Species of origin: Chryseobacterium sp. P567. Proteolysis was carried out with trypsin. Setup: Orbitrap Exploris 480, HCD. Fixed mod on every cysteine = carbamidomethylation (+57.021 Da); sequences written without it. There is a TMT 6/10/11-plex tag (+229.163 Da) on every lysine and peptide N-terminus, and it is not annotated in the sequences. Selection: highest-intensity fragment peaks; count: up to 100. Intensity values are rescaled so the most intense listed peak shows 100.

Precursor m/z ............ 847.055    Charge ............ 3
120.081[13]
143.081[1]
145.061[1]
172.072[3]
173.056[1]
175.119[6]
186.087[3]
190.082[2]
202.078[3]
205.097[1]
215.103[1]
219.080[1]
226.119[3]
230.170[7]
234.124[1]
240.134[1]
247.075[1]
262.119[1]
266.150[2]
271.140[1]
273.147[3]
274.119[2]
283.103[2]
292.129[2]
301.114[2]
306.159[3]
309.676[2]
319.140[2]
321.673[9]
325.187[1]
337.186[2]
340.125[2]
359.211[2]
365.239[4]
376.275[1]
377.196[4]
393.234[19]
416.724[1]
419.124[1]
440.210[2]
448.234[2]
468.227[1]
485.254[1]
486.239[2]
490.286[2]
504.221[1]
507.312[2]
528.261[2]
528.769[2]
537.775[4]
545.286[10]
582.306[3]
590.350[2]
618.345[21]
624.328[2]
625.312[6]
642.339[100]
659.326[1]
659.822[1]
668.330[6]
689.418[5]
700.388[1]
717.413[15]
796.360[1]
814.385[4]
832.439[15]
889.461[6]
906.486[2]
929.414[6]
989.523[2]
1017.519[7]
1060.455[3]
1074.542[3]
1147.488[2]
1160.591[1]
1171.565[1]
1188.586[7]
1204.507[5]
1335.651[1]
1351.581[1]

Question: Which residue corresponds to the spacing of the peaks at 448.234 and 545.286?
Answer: Spacing 97.052 -> proline (P), residue mass 97.053.

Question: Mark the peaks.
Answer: y(1)+ +R = 175.119, y(2)+ +M = 306.159, y(3)+ +A = 377.196, y(4)+ +A = 448.234, y(5)+ +P = 545.286, y(5)++ = 273.147, y(6)+ +P = 642.339, y(6)++ = 321.673, y(8)+ +GD = 814.385, y(9)+ +D = 929.414, y(10)+ +M = 1060.455, y(11)+ +S = 1147.488, y(12)+ +G = 1204.507, y(13)+ +F = 1351.581, b(1)+ +Y = 393.234, b(2)+ +P = 490.286, b(3)+ +Q = 618.345, b(4)+ +V = 717.413, b(5)+ +D = 832.439, b(6)+ +G = 889.461, b(7)+ +Q = 1017.519, b(8)+ +G = 1074.542, b(9)+ +N = 1188.586, b(10)+ +F = 1335.651, y(5)-NH3+ = 528.261, y(6)-NH3+ = 625.312, b(4)-NH3+ = 700.388, b(9)-NH3+ = 1171.565, a(1)+ = 365.239, a(3)+ = 590.350, a(4)+ = 689.418, a(7)+ = 989.523, a(9)+ = 1160.591, int AA = 143.081, int GS = 145.061, int GN = 172.072, int DG = 173.056, int GQ = 186.087, int FG = 205.097, int VD = 215.103, int SM = 219.080, int PQ = 226.119, int NF-CO = 234.124, int PAA = 240.134, int MD = 247.075, int NF = 262.119, int PPA = 266.150, int FGS-H2O = 274.119, int FGS = 292.129, int DGQ = 301.114, int GNF = 319.140, int PQV = 325.187, int PPAA = 337.186, int MDGD = 419.124, int PQVD = 440.210, int PPAAM = 468.227, Imm-F = 120.081, intact tag = 230.170

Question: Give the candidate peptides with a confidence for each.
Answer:
1) YPQVDGQGNFGSMDGDPPAAMR - 99%

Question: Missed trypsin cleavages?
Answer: Zero.

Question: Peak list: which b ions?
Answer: b1, b2, b3, b4, b5, b6, b7, b8, b9 and b10.